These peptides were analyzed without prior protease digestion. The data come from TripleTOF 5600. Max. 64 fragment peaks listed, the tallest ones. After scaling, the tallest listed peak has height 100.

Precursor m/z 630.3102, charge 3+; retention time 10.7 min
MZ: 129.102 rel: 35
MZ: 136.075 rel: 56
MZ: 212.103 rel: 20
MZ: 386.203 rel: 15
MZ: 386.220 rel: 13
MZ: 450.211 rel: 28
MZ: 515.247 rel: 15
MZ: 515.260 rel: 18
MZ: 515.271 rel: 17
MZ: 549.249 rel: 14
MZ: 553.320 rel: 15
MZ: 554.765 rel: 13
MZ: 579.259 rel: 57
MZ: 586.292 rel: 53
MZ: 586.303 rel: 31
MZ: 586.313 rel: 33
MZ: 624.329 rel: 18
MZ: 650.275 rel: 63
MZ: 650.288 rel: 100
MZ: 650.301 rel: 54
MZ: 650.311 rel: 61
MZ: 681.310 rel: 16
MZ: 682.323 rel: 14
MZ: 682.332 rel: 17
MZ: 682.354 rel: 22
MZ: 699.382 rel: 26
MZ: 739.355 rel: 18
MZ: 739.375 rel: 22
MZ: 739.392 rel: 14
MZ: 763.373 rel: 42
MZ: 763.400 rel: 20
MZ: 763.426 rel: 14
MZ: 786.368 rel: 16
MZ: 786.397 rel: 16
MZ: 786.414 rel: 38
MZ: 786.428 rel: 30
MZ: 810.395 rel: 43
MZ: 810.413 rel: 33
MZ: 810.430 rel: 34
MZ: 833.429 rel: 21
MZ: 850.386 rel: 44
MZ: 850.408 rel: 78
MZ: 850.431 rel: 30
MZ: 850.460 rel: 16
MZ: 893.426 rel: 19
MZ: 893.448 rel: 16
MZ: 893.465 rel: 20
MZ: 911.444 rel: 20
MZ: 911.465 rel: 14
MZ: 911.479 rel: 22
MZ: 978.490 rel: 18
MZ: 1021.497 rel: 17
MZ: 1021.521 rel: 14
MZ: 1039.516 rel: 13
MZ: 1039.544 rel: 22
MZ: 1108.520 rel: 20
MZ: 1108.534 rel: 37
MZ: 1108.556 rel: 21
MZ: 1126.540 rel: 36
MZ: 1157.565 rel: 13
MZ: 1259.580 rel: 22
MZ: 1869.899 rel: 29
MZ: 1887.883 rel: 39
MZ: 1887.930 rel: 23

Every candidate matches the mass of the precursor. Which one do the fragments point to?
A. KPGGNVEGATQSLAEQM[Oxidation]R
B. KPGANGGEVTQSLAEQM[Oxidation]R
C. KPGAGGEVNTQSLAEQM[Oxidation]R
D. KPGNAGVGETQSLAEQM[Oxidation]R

KPGGNVEGATQSLAEQM[Oxidation]R, candidate A.

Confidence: 0.99
Marked peaks: y3 = 450.21; y4 = 579.26; y5 = 650.29; y6 = 763.37; y7 = 850.41; y8 = 978.49; b6 = 553.32; b7 = 682.35; b8 = 739.38; b9 = 810.41; b10 = 911.47; b11 = 1039.52; b12 = 1126.54; y3-CH4SO = 386.22; y4-CH4SO = 515.26; y5-CH4SO = 586.29; y6-CH4SO = 699.38; y7-CH4SO = 786.41; b10-H2O = 893.45; b11-H2O = 1021.50; b12-H2O = 1108.53; b12-H2O(2+) = 554.77; prec-H2O(3+) = 624.33; int PGG = 212.10